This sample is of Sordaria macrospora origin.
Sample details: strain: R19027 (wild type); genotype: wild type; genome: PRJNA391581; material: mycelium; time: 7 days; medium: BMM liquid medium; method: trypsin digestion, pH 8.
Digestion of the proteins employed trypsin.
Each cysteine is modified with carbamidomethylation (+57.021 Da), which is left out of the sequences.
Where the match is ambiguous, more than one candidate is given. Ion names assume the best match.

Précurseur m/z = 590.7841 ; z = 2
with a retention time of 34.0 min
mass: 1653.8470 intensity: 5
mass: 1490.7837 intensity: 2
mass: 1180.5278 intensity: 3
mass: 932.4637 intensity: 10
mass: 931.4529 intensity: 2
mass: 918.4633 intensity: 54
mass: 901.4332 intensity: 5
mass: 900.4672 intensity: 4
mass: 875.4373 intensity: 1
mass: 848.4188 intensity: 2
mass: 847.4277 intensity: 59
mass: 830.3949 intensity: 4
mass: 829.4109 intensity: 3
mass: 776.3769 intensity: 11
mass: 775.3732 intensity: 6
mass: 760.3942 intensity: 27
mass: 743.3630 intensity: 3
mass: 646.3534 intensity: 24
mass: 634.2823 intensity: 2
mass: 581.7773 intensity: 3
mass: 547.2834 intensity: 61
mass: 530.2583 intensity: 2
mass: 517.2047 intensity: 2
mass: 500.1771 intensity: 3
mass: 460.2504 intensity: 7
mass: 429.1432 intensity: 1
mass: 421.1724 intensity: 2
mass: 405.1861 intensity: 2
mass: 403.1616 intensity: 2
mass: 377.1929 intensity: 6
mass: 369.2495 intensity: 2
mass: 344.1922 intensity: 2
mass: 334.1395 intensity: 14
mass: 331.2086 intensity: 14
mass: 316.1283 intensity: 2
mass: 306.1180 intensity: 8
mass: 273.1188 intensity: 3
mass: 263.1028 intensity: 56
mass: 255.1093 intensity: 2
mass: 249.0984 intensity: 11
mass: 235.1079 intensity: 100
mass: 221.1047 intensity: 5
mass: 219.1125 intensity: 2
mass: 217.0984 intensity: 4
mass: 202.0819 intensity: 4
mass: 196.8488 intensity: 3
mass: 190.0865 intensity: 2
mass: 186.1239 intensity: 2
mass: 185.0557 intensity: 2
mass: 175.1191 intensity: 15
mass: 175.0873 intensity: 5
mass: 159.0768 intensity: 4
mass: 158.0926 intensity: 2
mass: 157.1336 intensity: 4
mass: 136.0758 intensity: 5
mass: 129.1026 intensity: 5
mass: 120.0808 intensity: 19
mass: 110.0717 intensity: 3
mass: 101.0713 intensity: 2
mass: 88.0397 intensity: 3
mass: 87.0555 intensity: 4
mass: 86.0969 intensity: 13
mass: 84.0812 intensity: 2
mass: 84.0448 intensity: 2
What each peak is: 175.1191 (y(1)); 331.2086 (y(3)); 460.2504 (y(4)); 547.2834 (y(5)); 646.3534 (y(6)); 760.3942 (y(7)); 847.4277 (y(8)); 918.4633 (y(9)); 263.1028 (b(2)); 334.1395 (b(3)); 421.1724 (b(4)); 634.2823 (b(6)); 158.0926 (y(1)-NH3); 530.2583 (y(5)-NH3); 743.3630 (y(7)-NH3); 829.4109 (y(8)-H2O); 830.3949 (y(8)-NH3); 901.4332 (y(9)-NH3); 316.1283 (b(3)-H2O); 403.1616 (b(4)-H2O); 517.2047 (b(5)-H2O); 88.0397 (a(1)); 235.1079 (a(2)); 581.7773 (parent-H2O++); 159.0768 (int AS); 202.0819 (int SN); 219.1125 (int FA); 255.1093 (int ASN-H2O); 273.1188 (int ASN); 84.0448 (immonium E-H2O); 87.0555 (immonium N); 120.0808 (immonium F)
Best hit: DFASNVSEGVR - 0.99
Mods: none
Monoisotopic mass: 1179.5520 Da
Backbone bonds with an ion: 8 of 10
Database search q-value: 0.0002
Taxon: Sordaria macrospora
Measured neutral mass: 1179.554 Da
Stretches of unproven order: D1-F2, G9-V10